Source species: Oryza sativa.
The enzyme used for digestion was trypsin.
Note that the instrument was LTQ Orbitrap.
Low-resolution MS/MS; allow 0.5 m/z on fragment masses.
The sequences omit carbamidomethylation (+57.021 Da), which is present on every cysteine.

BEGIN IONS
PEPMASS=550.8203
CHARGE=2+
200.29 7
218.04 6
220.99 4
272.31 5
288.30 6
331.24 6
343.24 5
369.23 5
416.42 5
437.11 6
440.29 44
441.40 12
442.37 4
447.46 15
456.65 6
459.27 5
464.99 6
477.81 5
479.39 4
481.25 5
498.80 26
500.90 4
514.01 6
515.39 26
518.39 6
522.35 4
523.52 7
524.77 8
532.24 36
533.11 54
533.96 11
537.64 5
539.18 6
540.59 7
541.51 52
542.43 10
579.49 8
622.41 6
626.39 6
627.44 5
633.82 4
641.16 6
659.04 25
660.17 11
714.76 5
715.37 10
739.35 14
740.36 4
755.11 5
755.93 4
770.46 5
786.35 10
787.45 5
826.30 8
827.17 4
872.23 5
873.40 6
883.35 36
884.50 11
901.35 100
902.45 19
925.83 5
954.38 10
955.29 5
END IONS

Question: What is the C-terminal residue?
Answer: That is lysine (K).

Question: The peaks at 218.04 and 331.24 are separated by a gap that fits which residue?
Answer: For a gap of 113.20, the match is leucine or isoleucine (L/I), with residue mass 113.08.

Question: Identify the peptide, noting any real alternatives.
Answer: AKGEAEAILAK
Confidence: fairly confident
Other possibilities: -

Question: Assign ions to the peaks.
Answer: 218.04 y_2 | 331.24 y_3 | 715.37 y_7 | 901.35 y_9 | 770.46 b_8 | 883.35 b_9 | 954.38 b_10 | 626.39 y_6-H2O | 826.30 y_8-H2O | 369.23 b_4-NH3 | 515.39 y_5 or y_10 2+ | 541.51 parent-H2O 2+ | 827.17 y_8-H2O 13C | 884.50 b_9 13C | 902.45 y_9 13C | 955.29 b_10 13C

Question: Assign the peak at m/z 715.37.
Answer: The ion observed at m/z 715.37 is y_7. It represents the last 7 residues (AEAILAK), charge 1+.

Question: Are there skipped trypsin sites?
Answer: Yes: after K2 (1 in all).

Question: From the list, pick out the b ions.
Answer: b8, b9 and b10.